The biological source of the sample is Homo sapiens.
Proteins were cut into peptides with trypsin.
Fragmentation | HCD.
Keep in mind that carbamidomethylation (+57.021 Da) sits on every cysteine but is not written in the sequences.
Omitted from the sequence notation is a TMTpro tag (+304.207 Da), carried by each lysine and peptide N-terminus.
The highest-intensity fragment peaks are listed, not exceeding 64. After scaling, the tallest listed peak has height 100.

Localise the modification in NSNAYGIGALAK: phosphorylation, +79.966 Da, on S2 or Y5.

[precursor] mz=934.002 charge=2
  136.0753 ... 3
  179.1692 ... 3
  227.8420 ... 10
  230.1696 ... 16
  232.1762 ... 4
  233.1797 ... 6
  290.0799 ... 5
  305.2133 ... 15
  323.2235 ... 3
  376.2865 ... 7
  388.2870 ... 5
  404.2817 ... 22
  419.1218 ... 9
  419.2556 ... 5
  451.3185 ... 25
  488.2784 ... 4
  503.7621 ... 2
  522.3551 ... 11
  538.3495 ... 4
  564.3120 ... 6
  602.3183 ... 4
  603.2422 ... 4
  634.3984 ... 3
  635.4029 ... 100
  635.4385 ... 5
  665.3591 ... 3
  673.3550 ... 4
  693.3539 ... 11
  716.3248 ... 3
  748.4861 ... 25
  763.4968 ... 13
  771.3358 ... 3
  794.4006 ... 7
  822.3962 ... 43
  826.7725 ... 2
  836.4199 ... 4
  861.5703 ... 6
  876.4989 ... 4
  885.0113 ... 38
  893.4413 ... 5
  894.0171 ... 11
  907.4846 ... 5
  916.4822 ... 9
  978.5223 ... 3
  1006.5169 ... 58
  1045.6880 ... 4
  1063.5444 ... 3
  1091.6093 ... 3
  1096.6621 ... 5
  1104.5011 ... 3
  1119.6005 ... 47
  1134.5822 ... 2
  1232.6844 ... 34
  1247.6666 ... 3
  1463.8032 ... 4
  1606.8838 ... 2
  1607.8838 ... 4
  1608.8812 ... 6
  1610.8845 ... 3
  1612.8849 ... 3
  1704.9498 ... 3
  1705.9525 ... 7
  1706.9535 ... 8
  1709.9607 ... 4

Take b4+ at 771.3358 and y8+ at 1096.6621: this evidence fits S2 and not Y5. The location is S2: NS(ph)NAYGIGALAK.

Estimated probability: 99%
Marked peaks: y1+ 451.3185, y2+ 522.3551, y3+ 635.4385, y5+ 763.4968, y8+ 1096.6621, b1+ 419.2556, b4+ 771.3358, b7+ 1104.5011, b2-H3PO4+ 488.2784, b3-H3PO4+ 602.3183, b4-H3PO4+ 673.3550, b5-H3PO4+ 836.4199, b6-H3PO4+ 893.4413, b7-H3PO4+ 1006.5169, b8-H3PO4+ 1063.5444, b9-H3PO4+ 1134.5822, b10-H3PO4+ 1247.6666, precursor-H3PO4++ 885.0113, imm. Y 136.0753, cleaved tag 305.2133